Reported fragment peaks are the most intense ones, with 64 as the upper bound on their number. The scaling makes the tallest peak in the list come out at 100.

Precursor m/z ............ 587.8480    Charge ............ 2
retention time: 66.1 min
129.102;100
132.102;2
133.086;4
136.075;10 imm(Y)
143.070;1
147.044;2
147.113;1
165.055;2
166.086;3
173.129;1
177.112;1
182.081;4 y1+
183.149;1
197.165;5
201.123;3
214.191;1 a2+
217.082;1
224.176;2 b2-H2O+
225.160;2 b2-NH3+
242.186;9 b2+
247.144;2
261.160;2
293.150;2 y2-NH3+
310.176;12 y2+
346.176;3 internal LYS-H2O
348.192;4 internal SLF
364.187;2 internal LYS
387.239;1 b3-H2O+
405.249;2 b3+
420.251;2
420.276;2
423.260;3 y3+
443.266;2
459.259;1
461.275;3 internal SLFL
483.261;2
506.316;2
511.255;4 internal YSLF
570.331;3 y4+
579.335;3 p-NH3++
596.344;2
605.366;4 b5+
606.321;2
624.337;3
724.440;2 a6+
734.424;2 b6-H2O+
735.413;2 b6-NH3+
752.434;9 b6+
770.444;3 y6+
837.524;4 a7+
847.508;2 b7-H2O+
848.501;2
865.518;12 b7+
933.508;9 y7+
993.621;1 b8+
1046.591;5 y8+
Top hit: KLYSLFLKY
Certainty: very high
Close rivals: none
Molecular formula: C60H91N11O13
Explained intensity: 46%
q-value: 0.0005
Protein match: Succinate--CoA ligase [ADP-forming] subunit beta, mitochondrial (SUCLA2, Q9P2R7)
Location: 242-250
Taxon: Homo sapiens
Observed mass: 1173.681 Da

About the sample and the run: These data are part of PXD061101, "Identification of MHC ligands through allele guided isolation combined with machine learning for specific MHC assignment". Species of origin: Homo sapiens. Digestion enzyme: none used. Fragmentation was carried out by HCD, with Q Exactive as the instrument.